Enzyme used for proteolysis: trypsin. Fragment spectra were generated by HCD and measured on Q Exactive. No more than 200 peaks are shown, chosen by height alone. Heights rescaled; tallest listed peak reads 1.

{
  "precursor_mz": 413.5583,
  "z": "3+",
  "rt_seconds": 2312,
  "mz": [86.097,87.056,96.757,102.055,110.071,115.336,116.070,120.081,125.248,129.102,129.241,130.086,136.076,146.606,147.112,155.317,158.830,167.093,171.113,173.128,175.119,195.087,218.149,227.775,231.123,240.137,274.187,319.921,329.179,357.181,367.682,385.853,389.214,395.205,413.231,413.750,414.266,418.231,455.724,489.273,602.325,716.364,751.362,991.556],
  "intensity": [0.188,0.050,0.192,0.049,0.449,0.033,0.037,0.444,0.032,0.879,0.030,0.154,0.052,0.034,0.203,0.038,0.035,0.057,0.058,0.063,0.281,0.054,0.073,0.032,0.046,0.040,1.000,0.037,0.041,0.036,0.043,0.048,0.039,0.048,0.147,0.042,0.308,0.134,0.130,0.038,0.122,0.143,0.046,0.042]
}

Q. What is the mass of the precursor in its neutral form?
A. The calculation (m/z − 1.00728) × 3 returns 1237.653 Da.

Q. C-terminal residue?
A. Arginine (R).

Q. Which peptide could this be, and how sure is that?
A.
1) KSLGHNNVDVR - 0.99

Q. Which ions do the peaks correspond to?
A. [(175.119, "y_1"), (274.187, "y_2"), (389.214, "y_3"), (602.325, "y_5"), (716.364, "y_6"), (455.724, "y_8^2+"), (367.682, "b_7-NH3^2+"), (167.093, "int(GH-CO)"), (171.113, "int(LG)"), (195.087, "int(GH)"), (395.205, "int(SLGH)"), (86.097, "immonium L/I"), (87.056, "immonium N"), (110.071, "immonium H")]

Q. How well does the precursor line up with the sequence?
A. Error in ppm: +0.3 (calculated m/z 413.5582).

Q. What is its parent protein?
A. Interferon-related developmental regulator N-terminal domain-containing protein (TRIADDRAFT_56786, B3RWK9, Trichoplax adhaerens), residues 206 to 216.

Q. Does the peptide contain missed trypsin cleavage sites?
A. The missed-cleavage count is 1, with no cut after K1.